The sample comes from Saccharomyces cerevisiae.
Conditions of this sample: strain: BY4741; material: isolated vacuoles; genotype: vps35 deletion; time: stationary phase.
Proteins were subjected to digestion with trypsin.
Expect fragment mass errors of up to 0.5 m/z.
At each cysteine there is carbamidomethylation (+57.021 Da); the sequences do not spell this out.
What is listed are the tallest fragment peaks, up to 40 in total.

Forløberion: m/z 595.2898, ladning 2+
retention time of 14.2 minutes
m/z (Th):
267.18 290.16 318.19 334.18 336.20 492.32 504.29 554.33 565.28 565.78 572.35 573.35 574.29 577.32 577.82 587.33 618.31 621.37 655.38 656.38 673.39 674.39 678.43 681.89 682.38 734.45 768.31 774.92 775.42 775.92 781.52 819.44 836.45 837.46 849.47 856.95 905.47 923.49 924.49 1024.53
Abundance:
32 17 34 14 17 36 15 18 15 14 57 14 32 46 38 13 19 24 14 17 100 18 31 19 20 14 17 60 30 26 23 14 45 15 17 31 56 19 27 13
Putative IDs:
1) KENSITYSTF 0.99
Molecular formula: C53H80N12O19 | Error: -1.0 ppm | Bonds covered: 5 of 9 | Protein: Probable intramembrane protease YKL100C (YKL100C, P34248) | Species: Saccharomyces cerevisiae
Matched peaks: 267.18: y2; 618.31: y5; 572.35: b5; 673.39: b6; 836.45: b7; 923.49: b8; 1024.53: b9; 336.20: y3-18; 554.33: b5-18; 655.38: b6-18; 656.38: b6-17; 819.44: b7-17; 905.47: b8-18; 573.35: b5 isotope; 674.39: b6 isotope; 837.46: b7 isotope